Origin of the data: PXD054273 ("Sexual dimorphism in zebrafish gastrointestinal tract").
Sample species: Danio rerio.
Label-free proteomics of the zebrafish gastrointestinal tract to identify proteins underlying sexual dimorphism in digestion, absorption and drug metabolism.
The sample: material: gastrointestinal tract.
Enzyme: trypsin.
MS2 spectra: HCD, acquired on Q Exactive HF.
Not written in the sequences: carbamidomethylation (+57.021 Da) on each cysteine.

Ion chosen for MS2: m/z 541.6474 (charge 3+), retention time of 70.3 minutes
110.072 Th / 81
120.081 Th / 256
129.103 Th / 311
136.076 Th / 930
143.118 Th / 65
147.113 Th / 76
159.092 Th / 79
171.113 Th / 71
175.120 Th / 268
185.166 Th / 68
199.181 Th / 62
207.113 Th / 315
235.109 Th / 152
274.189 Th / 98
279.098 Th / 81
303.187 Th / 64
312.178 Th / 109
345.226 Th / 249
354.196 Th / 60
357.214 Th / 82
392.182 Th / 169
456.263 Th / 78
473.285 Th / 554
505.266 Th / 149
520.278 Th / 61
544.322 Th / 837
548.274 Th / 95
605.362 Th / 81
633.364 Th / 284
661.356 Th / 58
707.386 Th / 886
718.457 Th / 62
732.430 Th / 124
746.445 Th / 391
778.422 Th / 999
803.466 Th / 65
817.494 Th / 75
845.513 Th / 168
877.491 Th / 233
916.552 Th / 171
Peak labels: {"y(1) +R": 175.120, "y(2) +V": 274.189, "y(3) +A": 345.226, "y(4) +Q": 473.285, "y(5) +A": 544.322, "y(6) +Y": 707.386, "y(6)++": 354.196, "y(7) +A": 778.422, "y(8) +V": 877.491, "b(3) +IKD": 357.214, "b(4) +Y": 520.278, "b(5) +L": 633.364, "b(6) +L": 746.445, "b(7) +V": 845.513, "b(8) +A": 916.552, "y(4)-NH3": 456.263, "internal VA-CO": 143.118, "internal VA": 171.113, "internal AY-CO": 207.113, "internal AY": 235.109, "internal DY": 279.098, "internal DYL": 392.182, "internal DYLL": 505.266, "imm(Y)": 136.076}
Peptide call: IKDYLLVAYAQAVR
Assignment confidence: secure
Next best: none close
Modified residues: none
Calculated monoisotopic mass: 1621.9192 Da
Mass error: +0.7 ppm
Share of listed intensity explained: 82%
Bond coverage: 11 of 13
Taxon: Danio rerio
Neutral mass: 1621.920 Da
Residues whose order the peaks leave open: I1-D3